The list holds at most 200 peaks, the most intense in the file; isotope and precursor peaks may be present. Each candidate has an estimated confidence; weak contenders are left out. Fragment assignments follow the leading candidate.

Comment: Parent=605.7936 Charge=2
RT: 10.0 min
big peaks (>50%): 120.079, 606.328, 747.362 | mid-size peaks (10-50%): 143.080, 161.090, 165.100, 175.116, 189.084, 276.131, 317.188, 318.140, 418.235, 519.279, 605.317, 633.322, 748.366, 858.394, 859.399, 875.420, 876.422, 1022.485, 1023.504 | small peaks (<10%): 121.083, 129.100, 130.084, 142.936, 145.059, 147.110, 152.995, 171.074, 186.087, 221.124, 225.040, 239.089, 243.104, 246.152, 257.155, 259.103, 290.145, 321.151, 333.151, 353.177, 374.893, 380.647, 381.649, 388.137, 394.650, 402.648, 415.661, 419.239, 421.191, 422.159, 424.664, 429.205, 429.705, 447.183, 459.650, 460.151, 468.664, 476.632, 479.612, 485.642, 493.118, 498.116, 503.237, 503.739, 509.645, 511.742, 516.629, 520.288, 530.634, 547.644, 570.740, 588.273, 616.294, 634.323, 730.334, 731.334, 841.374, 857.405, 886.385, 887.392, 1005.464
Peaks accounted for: 175.116 y1, 246.152 y2, 317.188 y3, 418.235 y4, 519.279 y5, 633.322 y6, 747.362 y7, 875.420 y8, 1022.485 y9, 511.742 y9 2+, 189.084 b2, 616.294 y6-NH3, 730.334 y7-NH3, 857.405 y8-H2O, 858.394 y8-NH3, 429.205 y8-H2O 2+, 1005.464 y9-NH3, 503.237 y9-NH3 2+, 171.074 b2-H2O, 318.140 b3-H2O, 447.183 b4-NH3, 161.090 a2, 143.080 internal AA, 243.104 internal QN, 276.131 internal FQ, 120.079 immonium F, 121.083 immonium F isotope, 419.239 y4 isotope, 429.705 y8-H2O 2+ isotope, 503.739 y9-NH3 2+ isotope, 634.323 y6 isotope, 731.334 y7-NH3 isotope, 748.366 y7 isotope, 859.399 y8-NH3 isotope, 876.422 y8 isotope
ID: STFQNNTTAAR (high)
Elemental formula: C49H79N17O19
Theoretical neutral mass: 1209.5738 Da
Precursor mass error: -1.0 ppm
Bonds covered: 9 of 10
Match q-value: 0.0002
Precursor neutral mass: 1209.573 Da

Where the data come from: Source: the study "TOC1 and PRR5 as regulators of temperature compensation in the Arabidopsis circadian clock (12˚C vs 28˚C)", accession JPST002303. The sample was sourced from Arabidopsis thaliana. Digested with trypsin. Tandem mass spectra were obtained on Orbitrap Exploris 480 by means of HCD fragmentation.